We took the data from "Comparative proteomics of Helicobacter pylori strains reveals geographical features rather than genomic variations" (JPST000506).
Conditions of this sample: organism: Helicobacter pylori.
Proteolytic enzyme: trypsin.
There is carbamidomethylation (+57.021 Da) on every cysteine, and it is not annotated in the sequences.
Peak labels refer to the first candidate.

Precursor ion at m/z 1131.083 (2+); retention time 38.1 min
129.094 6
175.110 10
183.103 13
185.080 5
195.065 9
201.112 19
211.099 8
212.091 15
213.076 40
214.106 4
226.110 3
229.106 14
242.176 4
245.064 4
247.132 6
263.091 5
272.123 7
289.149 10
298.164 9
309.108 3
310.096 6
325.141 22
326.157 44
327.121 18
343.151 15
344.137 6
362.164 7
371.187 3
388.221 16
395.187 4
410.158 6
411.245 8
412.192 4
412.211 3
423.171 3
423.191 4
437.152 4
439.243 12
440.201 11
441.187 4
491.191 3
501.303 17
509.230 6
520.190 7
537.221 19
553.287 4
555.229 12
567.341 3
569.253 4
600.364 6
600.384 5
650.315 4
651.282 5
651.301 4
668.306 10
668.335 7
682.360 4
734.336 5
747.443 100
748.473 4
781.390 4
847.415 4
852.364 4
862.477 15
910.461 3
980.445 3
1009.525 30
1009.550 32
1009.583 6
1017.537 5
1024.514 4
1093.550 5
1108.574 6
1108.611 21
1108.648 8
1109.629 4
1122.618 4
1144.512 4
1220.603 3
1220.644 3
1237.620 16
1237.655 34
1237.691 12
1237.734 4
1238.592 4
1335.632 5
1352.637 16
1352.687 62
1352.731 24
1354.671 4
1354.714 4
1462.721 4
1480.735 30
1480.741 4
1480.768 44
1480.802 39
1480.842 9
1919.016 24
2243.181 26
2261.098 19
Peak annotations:
600.384 y5
747.443 y6
862.477 y7
1009.550 y8
1108.611 y9
1237.655 y10
1352.687 y11
1480.768 y12
1919.016 y16
668.335 b6
1024.514 b9
1220.644 y10-NH3
1335.632 y11-NH3
423.191 b4-NH3
537.221 b5-H2O
650.315 b6-H2O
651.301 b6-NH3
Sequence: EVNPDIIKDEVFDFVIVNR
Confidence: 99%
Other possibilities: -
Calculated mass: 2260.1739 Da
Observed mass: 2260.151 Da
Order taken from the database: E1-N3, P4-I6, V15-R19